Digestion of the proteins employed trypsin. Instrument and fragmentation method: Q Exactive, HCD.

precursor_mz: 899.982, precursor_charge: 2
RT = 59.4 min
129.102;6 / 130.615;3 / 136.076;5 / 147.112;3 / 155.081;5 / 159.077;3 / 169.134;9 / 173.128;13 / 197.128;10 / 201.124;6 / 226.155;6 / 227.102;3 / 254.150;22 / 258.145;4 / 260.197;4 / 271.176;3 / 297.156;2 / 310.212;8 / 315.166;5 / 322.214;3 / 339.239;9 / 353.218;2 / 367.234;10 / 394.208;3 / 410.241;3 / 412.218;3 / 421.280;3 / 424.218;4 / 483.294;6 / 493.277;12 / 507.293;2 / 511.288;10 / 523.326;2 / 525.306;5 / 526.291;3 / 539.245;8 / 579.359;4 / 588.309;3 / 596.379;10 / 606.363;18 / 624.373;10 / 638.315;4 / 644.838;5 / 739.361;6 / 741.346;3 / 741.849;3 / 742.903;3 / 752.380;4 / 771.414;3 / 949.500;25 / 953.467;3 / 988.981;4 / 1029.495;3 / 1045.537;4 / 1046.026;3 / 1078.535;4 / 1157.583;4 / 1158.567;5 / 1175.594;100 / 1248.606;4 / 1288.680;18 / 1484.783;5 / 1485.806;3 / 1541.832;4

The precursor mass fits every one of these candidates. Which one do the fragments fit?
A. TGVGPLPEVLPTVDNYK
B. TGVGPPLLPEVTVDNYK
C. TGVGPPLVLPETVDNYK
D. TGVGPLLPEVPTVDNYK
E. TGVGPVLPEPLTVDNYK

It's E: TGVGPVLPEPLTVDNYK. Matched b and y ions per candidate: 15 for A, 13 for B, 14 for C, 14 for D and 20 for E.

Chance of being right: 99%
Annotation:
ion	m/z
y10	1175.594
y8	949.500
int(VGP)	254.150
y11	1288.680
b7-H2O	606.363
int(TV-CO)	173.128
b6-H2O	493.277
int(PV)	197.128
a7	596.379
b7	624.373
int(GPVL)	367.234
b6	511.288
int(PV-CO)	169.134
y4	539.245
int(PVL)	310.212
int(TV)	201.124
y6	739.361
a6	483.294
y1-H2O	129.102
y13	1484.783
y10-NH3	1158.567
int(GP)	155.081
b4	315.166
imm Y	136.076
y11^2	644.838
y5	638.315
b3	258.145
y14	1541.832
y3	424.218
y9	1078.535
y10-H2O	1157.583
y13^2	742.903
y1	147.112
b2	159.077
b5-H2O	394.208
int(PLTVD)	526.291
b5	412.218
int(PE)	227.102
y14^2	771.414
b4-H2O	297.156
int(VGPV)	353.218